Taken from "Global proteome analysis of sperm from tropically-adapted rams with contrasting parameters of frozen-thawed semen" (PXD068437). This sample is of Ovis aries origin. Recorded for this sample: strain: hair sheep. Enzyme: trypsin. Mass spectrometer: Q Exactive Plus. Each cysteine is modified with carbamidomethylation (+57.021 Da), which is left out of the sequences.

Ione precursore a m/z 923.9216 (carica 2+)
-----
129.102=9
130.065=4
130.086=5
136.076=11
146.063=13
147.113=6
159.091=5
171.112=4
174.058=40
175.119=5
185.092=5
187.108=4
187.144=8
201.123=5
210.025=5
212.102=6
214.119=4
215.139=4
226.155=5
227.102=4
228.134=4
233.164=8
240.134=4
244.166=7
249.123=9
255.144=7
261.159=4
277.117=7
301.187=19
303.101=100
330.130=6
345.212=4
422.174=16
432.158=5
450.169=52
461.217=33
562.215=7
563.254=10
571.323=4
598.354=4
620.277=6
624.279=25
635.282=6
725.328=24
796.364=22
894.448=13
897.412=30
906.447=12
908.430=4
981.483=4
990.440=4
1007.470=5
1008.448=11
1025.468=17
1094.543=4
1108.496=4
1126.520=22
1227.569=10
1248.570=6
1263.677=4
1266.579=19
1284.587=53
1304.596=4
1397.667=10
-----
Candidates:
#1 [Acetyl]-MEFLGTTQTATYCGPK (99%)
Modifications: acetylation on the N-terminus
Formula: C80H123N19O27S2
Intensity explained: 79%
Source protein: Tektin 5 (TEKT5, A0AC11BWC1)
Protein positions: 1-16
Protein's organism: Ovis aries
Precursor neutral mass: 1845.829 Da
Order taken from the database: none
Peak labels: 303.101 b2+, 1284.587 y12+, 450.169 b3+, 174.058 b1+, 461.217 y4+, 897.412 y8+, 624.279 y5+, 725.328 y6+, 1126.520 y10+, 796.364 y7+, 301.187 y3+, 1266.579 y12-H2O+, 1025.468 y9+, 422.174 a3+, 146.063 a1+, 1008.448 y9-NH3+, 136.076 Y immonium, 1227.569 y11+, 1397.667 y13+, 563.254 b4+, 129.102 y1-H2O+, 249.123 EF-CO internal, 233.164 FL-CO internal, 244.166 y2+, 277.117 EF internal, 147.113 y1+, 620.277 b5+, 130.086 y1-NH3+, 226.155 y2-H2O+, 432.158 b3-H2O+, 1007.470 y9-H2O+, 261.159 FL internal, 171.112 LG internal